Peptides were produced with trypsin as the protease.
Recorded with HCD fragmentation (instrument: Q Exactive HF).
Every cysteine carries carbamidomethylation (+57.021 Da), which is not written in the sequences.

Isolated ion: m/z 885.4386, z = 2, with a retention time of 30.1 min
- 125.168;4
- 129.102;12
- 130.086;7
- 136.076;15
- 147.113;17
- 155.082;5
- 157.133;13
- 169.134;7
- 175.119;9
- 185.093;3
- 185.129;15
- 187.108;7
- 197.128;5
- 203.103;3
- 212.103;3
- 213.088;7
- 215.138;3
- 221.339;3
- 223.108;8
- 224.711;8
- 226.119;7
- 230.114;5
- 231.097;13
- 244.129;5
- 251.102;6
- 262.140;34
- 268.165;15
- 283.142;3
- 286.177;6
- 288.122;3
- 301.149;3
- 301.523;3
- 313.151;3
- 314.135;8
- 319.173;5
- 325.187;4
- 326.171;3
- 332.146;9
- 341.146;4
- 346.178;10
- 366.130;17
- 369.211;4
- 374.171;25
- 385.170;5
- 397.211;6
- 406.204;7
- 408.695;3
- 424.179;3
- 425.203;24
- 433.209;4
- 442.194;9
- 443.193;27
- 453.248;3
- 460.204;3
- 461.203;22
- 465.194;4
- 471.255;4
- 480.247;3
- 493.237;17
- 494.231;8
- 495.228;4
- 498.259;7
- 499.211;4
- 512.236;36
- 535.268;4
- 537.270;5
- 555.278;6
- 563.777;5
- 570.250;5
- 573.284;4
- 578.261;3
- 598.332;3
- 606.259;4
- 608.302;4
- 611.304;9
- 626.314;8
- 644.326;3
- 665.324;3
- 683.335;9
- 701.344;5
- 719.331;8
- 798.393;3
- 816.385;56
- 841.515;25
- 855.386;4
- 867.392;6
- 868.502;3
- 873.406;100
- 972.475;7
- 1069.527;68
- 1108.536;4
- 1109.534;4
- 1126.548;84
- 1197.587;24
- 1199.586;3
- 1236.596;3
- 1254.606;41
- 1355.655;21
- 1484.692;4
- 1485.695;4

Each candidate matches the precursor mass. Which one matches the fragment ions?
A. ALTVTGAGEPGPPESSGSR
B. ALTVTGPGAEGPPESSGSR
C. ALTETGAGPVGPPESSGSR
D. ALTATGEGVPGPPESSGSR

It is C, ALTETGAGPVGPPESSGSR. Number of matched b and y ions: 10 for A, 10 for B, 22 for C and 16 for D.

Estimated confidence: firm, 99%
Annotation:
| m/z | ion |
|---|---|
| 155.082 | internal GP |
| 157.133 | a2 |
| 169.134 | internal PV-CO |
| 175.119 | y1 |
| 185.129 | b2 |
| 197.128 | internal PV |
| 203.103 | internal TE-CO |
| 212.103 | internal TGA-H2O |
| 213.088 | internal TE-H2O |
| 215.138 | internal LT |
| 226.119 | internal AGP |
| 230.114 | internal TGA |
| 231.097 | internal TE |
| 268.165 | b3-H2O |
| 283.142 | internal GAGP |
| 286.177 | b3 |
| 314.135 | internal PES |
| 319.173 | y3 |
| 325.187 | internal AGPV |
| 332.146 | internal TET |
| 397.211 | b4-H2O |
| 406.204 | y4 |
| 493.237 | y5 |
| 498.259 | b5-H2O |
| 535.268 | y11^2 |
| 555.278 | b6-H2O |
| 563.777 | y12^2 |
| 573.284 | b6 |
| 626.314 | b7-H2O |
| 644.326 | b7 |
| 683.335 | b8-H2O |
| 701.344 | b8 |
| 719.331 | y7 |
| 798.393 | b9 |
| 816.385 | y8 |
| 873.406 | y9 |
| 972.475 | y10 |
| 1069.527 | y11 |
| 1108.536 | y12-H2O |
| 1109.534 | y12-H2O+i |
| 1126.548 | y12 |
| 1197.587 | y13 |
| 1236.596 | y14-H2O |
| 1254.606 | y14 |
| 1355.655 | y15 |
| 1484.692 | y16 |
| 1485.695 | y16+i |